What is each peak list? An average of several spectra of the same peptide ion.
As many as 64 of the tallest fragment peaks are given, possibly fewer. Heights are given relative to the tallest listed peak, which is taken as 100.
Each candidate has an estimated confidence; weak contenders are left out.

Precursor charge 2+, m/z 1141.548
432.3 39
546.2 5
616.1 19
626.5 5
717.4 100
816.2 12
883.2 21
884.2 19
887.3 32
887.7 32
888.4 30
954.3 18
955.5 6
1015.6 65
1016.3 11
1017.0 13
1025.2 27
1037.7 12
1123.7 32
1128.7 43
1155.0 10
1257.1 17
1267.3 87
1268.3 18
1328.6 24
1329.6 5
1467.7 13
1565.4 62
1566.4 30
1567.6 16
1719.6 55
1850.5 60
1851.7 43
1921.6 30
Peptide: Q(pyro)EQQEQEAAELQAVTAIAEGR, probability 99%
PTMs: cyclisation to pyroglutamate on Q1 | Elemental formula: C94H152N28O38 | Share of listed intensity explained: 78% | Protein's organism: Escherichia coli
Annotation:
432.3 → y4
616.1 → y6
717.4 → y7
816.2 → y8
887.3 → y9
1015.6 → y10
1128.7 → y11
1328.6 → y13
883.2 → b7
954.3 → b8
1025.2 → b9
1267.3 → b11
1565.4 → b14
1850.5 → b17
1921.6 → b18
1719.6 → b16-H2O
1268.3 → b11 iso1
1329.6 → y13 iso1
1566.4 → b14 iso1
1851.7 → b17 iso1

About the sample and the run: In terms of species, the sample is from Escherichia coli. Method used for fragmentation: CID. Fragment masses are of low resolution, good to about 0.5 m/z.